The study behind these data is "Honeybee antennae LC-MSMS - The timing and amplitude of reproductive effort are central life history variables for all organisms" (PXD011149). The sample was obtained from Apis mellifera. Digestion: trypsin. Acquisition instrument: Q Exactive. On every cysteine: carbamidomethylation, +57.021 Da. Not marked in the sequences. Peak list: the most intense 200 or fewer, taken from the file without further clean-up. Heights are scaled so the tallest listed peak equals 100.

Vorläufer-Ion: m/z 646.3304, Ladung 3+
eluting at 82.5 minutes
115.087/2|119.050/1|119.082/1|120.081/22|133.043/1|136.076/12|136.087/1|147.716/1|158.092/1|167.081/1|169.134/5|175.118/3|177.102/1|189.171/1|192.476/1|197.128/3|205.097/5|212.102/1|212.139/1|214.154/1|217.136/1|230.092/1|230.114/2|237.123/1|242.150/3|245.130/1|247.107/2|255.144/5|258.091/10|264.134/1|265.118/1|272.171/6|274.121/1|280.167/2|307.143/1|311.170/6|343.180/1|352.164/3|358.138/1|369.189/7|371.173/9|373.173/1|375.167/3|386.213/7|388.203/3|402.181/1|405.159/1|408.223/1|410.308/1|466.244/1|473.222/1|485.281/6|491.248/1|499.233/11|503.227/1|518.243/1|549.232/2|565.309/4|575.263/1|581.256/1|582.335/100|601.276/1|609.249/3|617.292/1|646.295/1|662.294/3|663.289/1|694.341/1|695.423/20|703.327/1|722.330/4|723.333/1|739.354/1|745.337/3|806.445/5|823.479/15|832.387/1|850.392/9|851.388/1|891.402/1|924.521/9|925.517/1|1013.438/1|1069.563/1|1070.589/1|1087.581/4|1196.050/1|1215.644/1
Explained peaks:
175.118: y1
272.171: y2
386.213: y3
485.281: y4
582.335: y5
695.423: y6
823.479: y7
924.521: y8
1087.581: y9
1215.644: y10
205.097: b2
352.164: b3
609.249: b5
722.330: b6
850.392: b7
1013.438: b8
158.092: y1-NH3
255.144: y2-NH3
369.189: y3-NH3
565.309: y5-NH3
806.445: y7-NH3
1069.563: y9-H2O
832.387: b7-H2O
177.102: a2
581.256: a5
169.134: int PV-CO
197.128: int PV
212.102: int NP
214.154: int LQ-CO
230.114: int TQ
237.123: int YT-CO
242.150: int LQ
245.130: int FP
247.107: int YT-H2O
258.091: int PC
265.118: int YT
274.121: int CL
311.170: int PVN
371.173: int PCL
402.181: int CLQ
405.159: int FPC
408.223: int PVNP
499.233: int PCLQ
518.243: int FPCL
662.294: int PCLQY
120.081: immonium F
133.043: immonium C(cam)
136.076: immonium Y
723.333: b6 iso1
851.388: b7 iso1
925.517: y8 iso1
Assignment: FGFPCLQYTQLPVNPR [confident, 99%]
Modifications: only the fixed ones | Theoretical neutral mass: 1935.9665 Da | Precursor mass error: +1.5 ppm | Matched intensity: 89% | Backbone bonds with an ion: 13 of 15 | Source protein: Carboxylic ester hydrolase (Jhe, Q76LA5) | Residues: 81-96 | Observed mass: 1935.969 Da | Order not fixed by the main ion series: F1-G2, P4-C5